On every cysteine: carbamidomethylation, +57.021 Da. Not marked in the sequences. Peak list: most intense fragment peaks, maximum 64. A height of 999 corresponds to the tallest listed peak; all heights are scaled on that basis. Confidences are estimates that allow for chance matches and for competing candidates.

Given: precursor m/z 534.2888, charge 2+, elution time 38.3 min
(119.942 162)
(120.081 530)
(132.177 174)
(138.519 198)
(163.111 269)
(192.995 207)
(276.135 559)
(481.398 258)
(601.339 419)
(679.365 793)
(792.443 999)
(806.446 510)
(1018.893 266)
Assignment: FQILMYRP
Match confidence: 65%
Fragment matches:
(119.942 162) (?)
(120.081 530) (immonium F)
(132.177 174) (?)
(138.519 198) (?)
(163.111 269) (?)
(192.995 207) (?)
(276.135 559) (b2)
(481.398 258) (?)
(601.339 419) (?)
(679.365 793) (y5)
(792.443 999) (y6)
(806.446 510) (?)
(1018.893 266) (?)

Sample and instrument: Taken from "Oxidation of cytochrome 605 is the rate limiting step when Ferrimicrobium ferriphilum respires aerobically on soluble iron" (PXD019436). Species sampled: Ferrimicrobium acidiphilum DSM 19497. The study asks which respiratory proteins let the acidophilic actinobacterium Ferrimicrobium acidiphilum oxidise extracellular ferrous iron, combining in situ absorbance kinetics on intact cells with genomic and proteomic analysis. For the proteome, a single cell pellet was digested and fractionated offline into 12 fractions, each analysed by LC-MS/MS. The sample: strain: DSM 19497; material: cells. Proteolysis was carried out with trypsin. For these measurements the instrument was Orbitrap Fusion and fragmentation was done by HCD.